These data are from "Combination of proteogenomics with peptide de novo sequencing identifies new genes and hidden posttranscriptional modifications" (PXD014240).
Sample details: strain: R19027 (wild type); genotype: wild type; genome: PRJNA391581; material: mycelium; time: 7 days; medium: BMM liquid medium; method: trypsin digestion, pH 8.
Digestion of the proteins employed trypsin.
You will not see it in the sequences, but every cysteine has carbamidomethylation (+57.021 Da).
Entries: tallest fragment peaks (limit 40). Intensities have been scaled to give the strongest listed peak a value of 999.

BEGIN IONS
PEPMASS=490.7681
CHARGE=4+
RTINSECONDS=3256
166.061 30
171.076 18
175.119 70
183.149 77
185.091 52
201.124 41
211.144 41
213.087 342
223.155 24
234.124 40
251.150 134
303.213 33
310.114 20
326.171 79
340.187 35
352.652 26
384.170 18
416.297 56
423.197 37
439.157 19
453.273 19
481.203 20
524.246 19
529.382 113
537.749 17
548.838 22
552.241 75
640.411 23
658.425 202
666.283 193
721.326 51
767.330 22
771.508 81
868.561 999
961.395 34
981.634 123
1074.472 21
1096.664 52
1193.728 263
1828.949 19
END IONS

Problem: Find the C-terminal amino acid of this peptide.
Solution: Residue: arginine (R).

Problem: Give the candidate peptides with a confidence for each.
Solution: LHGDENTPDIPIELLKR - firm, 99%

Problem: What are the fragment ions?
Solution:
mz,ion
868.561,y(7)
213.087,int PD
1193.728,y(10)
658.425,y(5)
666.283,b(6)
251.150,b(2)
529.382,y(4)
771.508,y(6)
326.171,int PDI
183.149,int IP-28
552.241,b(5)
175.119,y(1)
416.297,y(3)
1096.664,y(9)
185.091,int PD-28
211.144,int IP
423.197,b(4)
340.187,int PIE
961.395,b(9)-18
303.213,y(2)
223.155,a(2)
640.411,y(5)-18
548.838,y(9)(2+)
767.330,b(7)
310.114,int HGD
481.203,b(9)-18(2+)
439.157,int HGDE
453.273,int IPIE
524.246,a(5)
1828.949,y(16)-18
384.170,b(7)(2+)
537.749,b(10)-18(2+)

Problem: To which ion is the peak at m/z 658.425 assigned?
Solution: The peak at m/z 658.425 is assigned to y(5), which represents the last 5 residues (ELLKR), charge 1+.

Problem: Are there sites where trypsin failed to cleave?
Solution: 1 left uncut: after K16.